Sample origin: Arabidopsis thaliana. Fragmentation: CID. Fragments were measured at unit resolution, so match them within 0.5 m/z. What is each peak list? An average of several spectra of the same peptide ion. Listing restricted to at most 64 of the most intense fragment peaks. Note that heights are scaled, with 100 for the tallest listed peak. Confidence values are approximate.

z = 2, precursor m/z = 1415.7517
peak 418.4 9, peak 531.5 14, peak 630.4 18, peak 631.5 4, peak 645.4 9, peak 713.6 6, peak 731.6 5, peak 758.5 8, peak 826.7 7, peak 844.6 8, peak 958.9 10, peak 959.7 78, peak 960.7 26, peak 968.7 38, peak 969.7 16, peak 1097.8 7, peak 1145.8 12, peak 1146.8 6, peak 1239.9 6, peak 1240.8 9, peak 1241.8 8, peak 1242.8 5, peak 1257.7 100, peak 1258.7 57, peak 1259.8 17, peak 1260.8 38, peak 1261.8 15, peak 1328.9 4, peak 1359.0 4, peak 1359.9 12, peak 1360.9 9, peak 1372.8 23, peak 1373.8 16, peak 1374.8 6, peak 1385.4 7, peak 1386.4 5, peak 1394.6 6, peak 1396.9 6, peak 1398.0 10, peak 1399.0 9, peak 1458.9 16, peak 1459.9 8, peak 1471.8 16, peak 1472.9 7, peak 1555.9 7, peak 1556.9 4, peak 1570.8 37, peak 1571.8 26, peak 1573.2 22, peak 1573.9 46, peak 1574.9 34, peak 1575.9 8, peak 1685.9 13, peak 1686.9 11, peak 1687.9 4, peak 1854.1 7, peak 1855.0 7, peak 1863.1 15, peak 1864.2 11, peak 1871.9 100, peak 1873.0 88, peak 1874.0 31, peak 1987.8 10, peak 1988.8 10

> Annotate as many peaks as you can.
{"y5": 645.4, "y6": 758.5, "y8": 968.7, "y9": 1097.8, "y10": 1257.7, "y11": 1372.8, "y12": 1471.8, "y13": 1570.8, "y14": 1685.9, "y16": 1871.9, "b1": 418.4, "b2": 531.5, "b3": 630.4, "b4": 731.6, "b5": 844.6, "b6": 959.7, "b8": 1145.8, "b9": 1260.8, "b10": 1359.9, "b11": 1458.9, "b12": 1573.9, "b14": 1863.1, "b21 2+": 1328.9, "y10-NH3": 1240.8, "y16-H2O": 1854.1, "b4-H2O": 713.6, "b5-H2O": 826.7, "b12-H2O": 1555.9, "b3 M+1": 631.5, "b6 M+1": 960.7, "y8 M+1": 969.7, "b8 M+1": 1146.8, "y10-NH3 M+1": 1241.8, "y10 M+1": 1258.7, "b9 M+1": 1261.8, "b10 M+1": 1360.9, "y11 M+1": 1373.8, "b11 M+1": 1459.9, "y12 M+1": 1472.9, "b12-H2O M+1": 1556.9, "y13 M+1": 1571.8, "b12 M+1": 1574.9, "y14 M+1": 1686.9, "b14 M+1": 1864.2, "y16 M+1": 1873.0}

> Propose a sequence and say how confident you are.
[iTRAQ8plex]-LIVTLDGEDVVDC[Carbamidomethyl]EPILGYLHR, probability 99%

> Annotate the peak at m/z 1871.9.
That's y16 at m/z 1871.9, in other words the last 16 residues (GEDVVDCEPILGYLHR), charge 1+.

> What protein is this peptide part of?
NAD(P)H-quinone oxidoreductase subunit H, chloroplastic (ndhH, P56753), residues 28 to 49.

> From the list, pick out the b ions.
b1, b2, b3, b4, b5, b6, b8, b9, b10, b11, b12, b14 and b21.